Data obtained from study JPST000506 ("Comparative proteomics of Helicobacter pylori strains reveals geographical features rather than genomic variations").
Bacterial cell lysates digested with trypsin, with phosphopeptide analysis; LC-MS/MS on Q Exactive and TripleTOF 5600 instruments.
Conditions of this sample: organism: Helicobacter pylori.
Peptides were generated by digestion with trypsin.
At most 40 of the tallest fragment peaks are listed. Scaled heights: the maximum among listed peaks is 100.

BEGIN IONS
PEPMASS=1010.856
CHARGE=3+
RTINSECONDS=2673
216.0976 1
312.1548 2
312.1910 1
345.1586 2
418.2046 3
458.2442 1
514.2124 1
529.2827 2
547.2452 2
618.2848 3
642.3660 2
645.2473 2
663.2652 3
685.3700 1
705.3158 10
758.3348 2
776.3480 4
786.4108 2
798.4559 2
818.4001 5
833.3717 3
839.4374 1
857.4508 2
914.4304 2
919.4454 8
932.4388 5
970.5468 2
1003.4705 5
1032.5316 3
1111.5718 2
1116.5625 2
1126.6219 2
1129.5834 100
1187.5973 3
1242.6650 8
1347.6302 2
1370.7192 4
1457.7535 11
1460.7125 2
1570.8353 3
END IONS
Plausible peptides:
* DTLSDMLGVALAC(+57.02)LISQIPLTLSAENER: 50%
* DTLSDMLGVALAC(+57.02)LISQIPLTISAENER: 50%
Neutral mass: 3029.546 Da
Marked peaks for the leading candidate: 418.2046 y3 +NER; 547.2452 y4 +E; 618.2848 y5 +A; 705.3158 y6 +S; 818.4001 y7 +L; 919.4454 y8 +T; 1032.5316 y9 +L; 1129.5834 y10 +P; 1242.6650 y11 +I; 1370.7192 y12 +Q; 1457.7535 y13 +S; 1570.8353 y14 +I; 663.2652 b6; 776.3480 b7 +L; 833.3717 b8 +G; 932.4388 b9 +V; 1003.4705 b10 +A; 1116.5625 b11 +L; 1187.5973 b12 +A; 1347.6302 b13 +C(+57.02); 1460.7125 b14 +L; 1111.5718 y10-18; 312.1548 b3-18; 514.2124 b5-18; 645.2473 b6-18; 758.3348 b7-18; 914.4304 b9-18; 216.0976 internal SQ; 312.1910 internal PLT; 345.1586 internal LAC(+57.02); 458.2442 internal LAC(+57.02)L